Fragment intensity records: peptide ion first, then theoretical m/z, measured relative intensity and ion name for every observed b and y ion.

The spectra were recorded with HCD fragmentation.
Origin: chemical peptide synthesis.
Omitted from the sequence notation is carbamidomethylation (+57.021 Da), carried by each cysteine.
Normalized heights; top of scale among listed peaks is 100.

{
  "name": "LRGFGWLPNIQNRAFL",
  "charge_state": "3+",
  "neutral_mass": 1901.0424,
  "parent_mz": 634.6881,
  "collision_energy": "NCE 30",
  "mz": [132.102,270.192,279.170,359.195,374.709,415.737,431.251,464.264,474.282,506.309,521.285,531.304,536.799,577.827,593.341,620.352,717.383,748.410,776.928,812.447,830.467,861.494,885.981,975.537,1041.563,1072.590,1154.647],
  "intensity": [12,3,11,15,1,9,1,3,2,4,3,9,81,3,3,25,76,48,9,13,100,26,10,20,13,56,1],
  "ion": ["y1","b2","y2","b6++","y6++","b7++","y7++","b8++","b4","y4","b9++","b5","y9++","b10++","y10++","y5","b6","y6","b13++","b14++","b7","y7","b15++","y8","b9","y9","b10"]
}

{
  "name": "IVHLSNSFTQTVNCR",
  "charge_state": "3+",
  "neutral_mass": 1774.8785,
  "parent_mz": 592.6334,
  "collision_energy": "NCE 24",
  "mz": [175.119,213.160,274.634,325.158,335.150,350.219,376.208,389.187,439.711,449.193,449.743,463.303,500.267,513.245,548.261,550.335,564.296,614.820,649.309,664.378,721.375,751.410,777.367,782.370,878.415,898.478,999.526,1127.584],
  "intensity": [4,10,5,6,8,12,5,15,18,48,11,8,31,3,60,2,5,11,100,6,3,44,56,2,38,31,15,7],
  "ion": ["y1","b2","y4++","y5++","y2","b3","b7++","y6++","y7++","y3","b8++","b4","b9++","y8++","y4","b5","b10++","b11++","y5","b6","b13++","b7","y6","y13++","y7","b8","b9","b10"]
}

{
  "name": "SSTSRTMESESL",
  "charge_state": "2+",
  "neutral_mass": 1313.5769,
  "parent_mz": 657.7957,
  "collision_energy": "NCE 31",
  "mz": [132.102,175.071,219.134,348.177,435.209,440.695,484.211,519.252,548.732,592.248,620.300,751.340,880.383,967.415,1039.472,1096.458,1140.520,1183.490],
  "intensity": [30,11,100,3,3,5,6,6,7,3,4,19,56,29,6,83,6,17],
  "ion": ["y1","b2","y2","y3","y4","b8++","b9++","b5","b10++","b11++","b6","b7","b8","b9","y9","b10","y10","b11"]
}

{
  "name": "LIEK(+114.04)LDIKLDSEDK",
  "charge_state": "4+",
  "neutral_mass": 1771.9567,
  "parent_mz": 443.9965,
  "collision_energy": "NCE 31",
  "mz": [147.113,227.175,262.140,299.682,353.666,356.218,391.182,417.714,473.256,474.256,478.214,516.270,531.769,553.965,588.311,593.241,598.356,706.325,709.380,773.902,834.420,947.504,1062.531,1175.615],
  "intensity": [22,31,45,2,2,8,4,39,5,85,36,8,39,9,35,41,4,100,12,16,32,8,6,6],
  "ion": ["y1","b2","y2","b4++","y6++","b3","y3","y7++","y11+++","y8++","y4","y12+++","y9++","y13+++","y10++","y5","b4","y6","y11++","y12++","y7","y8","y9","y10"]
}

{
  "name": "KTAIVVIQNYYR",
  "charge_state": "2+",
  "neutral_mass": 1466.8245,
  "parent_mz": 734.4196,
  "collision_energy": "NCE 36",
  "mz": [175.119,230.150,301.187,414.271,513.340,615.289,743.347,856.431,955.500,1054.568,1167.652,1238.689,1339.737],
  "intensity": [29,8,6,5,4,8,32,64,97,100,37,65,43],
  "ion": ["y1","b2","b3","b4","b5","y4","y5","y6","y7","y8","y9","y10","y11"]
}